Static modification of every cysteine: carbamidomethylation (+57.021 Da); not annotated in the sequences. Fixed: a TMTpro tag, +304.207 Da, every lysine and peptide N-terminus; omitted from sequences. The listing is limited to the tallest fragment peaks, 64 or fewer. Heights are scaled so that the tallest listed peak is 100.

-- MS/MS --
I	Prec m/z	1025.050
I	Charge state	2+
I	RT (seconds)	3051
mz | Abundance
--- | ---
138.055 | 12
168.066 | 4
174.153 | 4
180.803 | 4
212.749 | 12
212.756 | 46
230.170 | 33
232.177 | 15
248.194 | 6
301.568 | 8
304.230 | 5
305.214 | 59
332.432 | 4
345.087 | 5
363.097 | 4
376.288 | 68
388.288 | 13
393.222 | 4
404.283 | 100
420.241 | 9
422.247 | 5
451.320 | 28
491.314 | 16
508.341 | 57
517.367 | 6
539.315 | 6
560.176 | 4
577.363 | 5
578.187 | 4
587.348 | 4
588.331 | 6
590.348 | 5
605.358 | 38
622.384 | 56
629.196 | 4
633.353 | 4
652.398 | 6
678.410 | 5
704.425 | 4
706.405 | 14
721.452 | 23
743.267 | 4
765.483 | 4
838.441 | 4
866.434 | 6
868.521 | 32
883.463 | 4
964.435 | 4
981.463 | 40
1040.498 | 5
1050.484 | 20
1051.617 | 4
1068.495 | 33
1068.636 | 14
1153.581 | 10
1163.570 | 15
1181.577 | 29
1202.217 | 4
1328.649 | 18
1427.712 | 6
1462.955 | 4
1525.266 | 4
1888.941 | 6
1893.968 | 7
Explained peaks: 451.320: y1, 508.341: y2, 622.384: y3, 721.452: y4, 868.521: y5, 1068.636: y7, 404.283: b1, 491.314: b2, 605.358: b3, 706.405: b4, 866.434: b5, 981.463: b6, 1068.495: b7, 1181.577: b8, 1328.649: b9, 1427.712: b10, 704.425: y4-NH3, 1051.617: y7-NH3, 587.348: b3-H2O, 588.331: b3-NH3, 964.435: b6-NH3, 1050.484: b7-H2O, 1163.570: b8-H2O, 376.288: a1, 577.363: a3, 678.410: a4, 838.441: a5, 1040.498: a7, 1153.581: a8, 345.087: int(CDS-H2O), 363.097: int(CDS), 305.214: cleaved tag
Plausible peptides:
- VSNTCDSIFVNGK (prob. 99%)
Modified residues: only the fixed ones
Calculated mass: 2048.0858 Da
Intensity explained: 74%
Bonds covered: 12 of 12
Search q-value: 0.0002
Order not fixed by the main ion series: none

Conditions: The sample was prepared from Rattus norvegicus. Proteolysis: trypsin. The spectra come from Orbitrap Fusion, and fragmentation was by HCD.